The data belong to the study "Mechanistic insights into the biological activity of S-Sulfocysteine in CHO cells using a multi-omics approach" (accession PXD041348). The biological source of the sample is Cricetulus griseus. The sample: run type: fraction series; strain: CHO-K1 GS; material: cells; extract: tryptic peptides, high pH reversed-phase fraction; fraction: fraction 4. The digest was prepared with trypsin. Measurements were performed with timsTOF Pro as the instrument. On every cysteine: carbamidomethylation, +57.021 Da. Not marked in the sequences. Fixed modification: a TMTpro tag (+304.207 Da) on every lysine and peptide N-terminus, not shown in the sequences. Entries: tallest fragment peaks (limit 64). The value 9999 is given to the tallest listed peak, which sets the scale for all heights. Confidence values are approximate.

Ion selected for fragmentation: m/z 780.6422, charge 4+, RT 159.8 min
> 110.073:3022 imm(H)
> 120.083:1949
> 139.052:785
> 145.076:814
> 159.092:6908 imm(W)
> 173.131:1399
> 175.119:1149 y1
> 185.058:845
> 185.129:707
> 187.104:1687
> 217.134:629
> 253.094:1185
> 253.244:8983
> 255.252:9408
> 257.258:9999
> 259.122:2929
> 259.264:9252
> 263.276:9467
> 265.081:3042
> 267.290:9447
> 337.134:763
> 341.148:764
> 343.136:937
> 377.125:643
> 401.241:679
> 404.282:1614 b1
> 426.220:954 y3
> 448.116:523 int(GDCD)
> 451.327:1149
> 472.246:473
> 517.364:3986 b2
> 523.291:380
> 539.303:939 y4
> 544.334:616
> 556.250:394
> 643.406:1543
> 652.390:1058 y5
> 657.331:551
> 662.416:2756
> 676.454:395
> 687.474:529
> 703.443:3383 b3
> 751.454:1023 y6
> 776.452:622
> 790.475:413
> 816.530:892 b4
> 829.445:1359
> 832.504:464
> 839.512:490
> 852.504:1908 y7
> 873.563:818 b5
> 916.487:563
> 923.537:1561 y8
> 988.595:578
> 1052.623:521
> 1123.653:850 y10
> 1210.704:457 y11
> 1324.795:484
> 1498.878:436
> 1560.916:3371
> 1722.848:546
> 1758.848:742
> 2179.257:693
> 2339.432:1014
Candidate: VLWLGDCDVTDNGCSSLATVLLHNR (prob. 99%)
PTMs: only the fixed ones
Elemental formula: C127[13C]7H216N36[15N]2O43S2
Calculated mass: 3118.5500 Da
Precursor mass error: -3.3 ppm
Share of listed intensity explained: 24%
Backbone bonds with an ion: 14 of 24
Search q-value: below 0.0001
Source protein: Ribonuclease inhibitor (Rnh1, A0A061IDQ0)
Position in protein: 407-431
Order not fixed by the main ion series: D6-C14, S16-L17, H23-N24